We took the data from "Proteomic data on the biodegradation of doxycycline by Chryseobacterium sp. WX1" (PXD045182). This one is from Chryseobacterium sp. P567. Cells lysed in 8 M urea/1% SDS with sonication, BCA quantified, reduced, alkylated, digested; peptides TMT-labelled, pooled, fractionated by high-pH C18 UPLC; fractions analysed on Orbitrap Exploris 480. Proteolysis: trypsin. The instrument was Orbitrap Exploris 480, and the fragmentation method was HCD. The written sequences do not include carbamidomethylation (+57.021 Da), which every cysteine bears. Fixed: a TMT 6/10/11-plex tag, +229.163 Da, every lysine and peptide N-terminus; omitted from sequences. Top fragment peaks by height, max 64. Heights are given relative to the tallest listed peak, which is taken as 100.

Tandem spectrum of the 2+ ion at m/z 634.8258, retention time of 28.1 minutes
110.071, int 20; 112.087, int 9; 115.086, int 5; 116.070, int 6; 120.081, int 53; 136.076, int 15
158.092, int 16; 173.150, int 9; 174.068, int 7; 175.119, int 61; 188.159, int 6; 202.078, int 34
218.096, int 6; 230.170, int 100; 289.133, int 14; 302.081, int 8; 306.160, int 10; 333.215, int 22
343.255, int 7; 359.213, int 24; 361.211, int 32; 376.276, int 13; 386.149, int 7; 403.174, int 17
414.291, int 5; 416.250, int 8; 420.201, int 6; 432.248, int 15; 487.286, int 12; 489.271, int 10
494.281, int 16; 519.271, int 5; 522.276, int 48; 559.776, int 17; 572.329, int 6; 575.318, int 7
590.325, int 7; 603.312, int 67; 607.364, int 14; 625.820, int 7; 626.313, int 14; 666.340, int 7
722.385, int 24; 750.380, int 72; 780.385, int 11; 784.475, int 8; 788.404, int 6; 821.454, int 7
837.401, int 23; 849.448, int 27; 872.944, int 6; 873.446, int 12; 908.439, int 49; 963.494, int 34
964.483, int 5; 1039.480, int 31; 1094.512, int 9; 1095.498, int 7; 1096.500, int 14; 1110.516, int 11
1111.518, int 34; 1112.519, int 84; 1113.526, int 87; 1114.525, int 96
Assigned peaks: 230.17 intact tag, 750.38 b5, 603.31 b4, 175.12 y1, 120.08 F immonium, 908.44 y8, 963.49 b7, 361.21 b1, 849.45 b6, 722.39 a5, 837.40 y7, 333.22 a1, 403.17 y3-NH3, 158.09 y1-NH3, 432.25 b2, 626.31 parent-NH3^2, 289.13 y2-NH3, 780.39 y6, 306.16 y2, 489.27 b3, 112.09 R-NH3 immonium, 666.34 y5, 575.32 a4, 625.82 parent-H2O^2, 821.45 a6, 420.20 y3, 519.27 y4
Match: MAGNFVNMR (0.99)
Elemental formula: C51[13C]4H90N15[15N]O14S2 | Calculated monoisotopic mass: 1267.6368 Da | Precursor error: +0.2 ppm | Share of listed intensity explained: 50% | Measured neutral mass: 1267.637 Da